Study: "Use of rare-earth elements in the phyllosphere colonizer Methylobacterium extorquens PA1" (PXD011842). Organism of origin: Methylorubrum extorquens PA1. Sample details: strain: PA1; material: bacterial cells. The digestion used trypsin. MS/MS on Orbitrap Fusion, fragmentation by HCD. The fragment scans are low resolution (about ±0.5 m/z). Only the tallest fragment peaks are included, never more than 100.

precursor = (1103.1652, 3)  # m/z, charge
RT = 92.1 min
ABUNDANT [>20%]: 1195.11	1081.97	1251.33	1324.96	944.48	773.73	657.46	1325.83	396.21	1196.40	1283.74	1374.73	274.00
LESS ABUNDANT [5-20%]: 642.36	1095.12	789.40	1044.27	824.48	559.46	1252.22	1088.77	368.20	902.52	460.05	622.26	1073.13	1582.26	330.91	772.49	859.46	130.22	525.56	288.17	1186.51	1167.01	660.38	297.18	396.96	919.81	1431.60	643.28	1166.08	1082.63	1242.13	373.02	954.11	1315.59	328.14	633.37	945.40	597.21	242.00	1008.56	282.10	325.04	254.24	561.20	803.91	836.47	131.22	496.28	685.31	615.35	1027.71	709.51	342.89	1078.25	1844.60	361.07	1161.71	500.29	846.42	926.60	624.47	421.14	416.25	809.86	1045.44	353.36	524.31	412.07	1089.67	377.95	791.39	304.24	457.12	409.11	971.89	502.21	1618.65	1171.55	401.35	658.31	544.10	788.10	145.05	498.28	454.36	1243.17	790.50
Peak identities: [(657.46, "y_5"), (772.49, "y_6"), (944.48, "y_8"), (1431.60, "y_12"), (1044.27, "y_19^2"), (1166.08, "y_21^2"), (1251.33, "y_23^2"), (1324.96, "y_24^2"), (274.00, "b_3"), (361.07, "b_4"), (561.20, "b_6"), (660.38, "b_7"), (330.91, "b_7^2"), (304.24, "y_2-18"), (926.60, "y_8-18"), (1171.55, "y_10-17"), (1242.13, "y_23-18^2"), (642.36, "b_7-18"), (902.52, "b_9-18"), (789.40, "b_16^2 or b_8-18"), (658.31, "y_5 iso1"), (945.40, "y_8 iso1")]
Peptide: TGDSAEVFIGDESIGVLADDKEDGDDSFTFR (confidence 90%)
Modified residues: none
Molecular formula: C141H211N35O57
Bonds covered: 11 of 30
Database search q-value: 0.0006
Source protein: DUF3126 family protein (BK022_08640, A0A1S1P720)
Organism: Methylorubrum extorquens
Order not fixed by the main ion series: T1-D3, A5-E6, I9-G10, D11-E12, S13-D19, D20-D23, G24-D25, S27-R31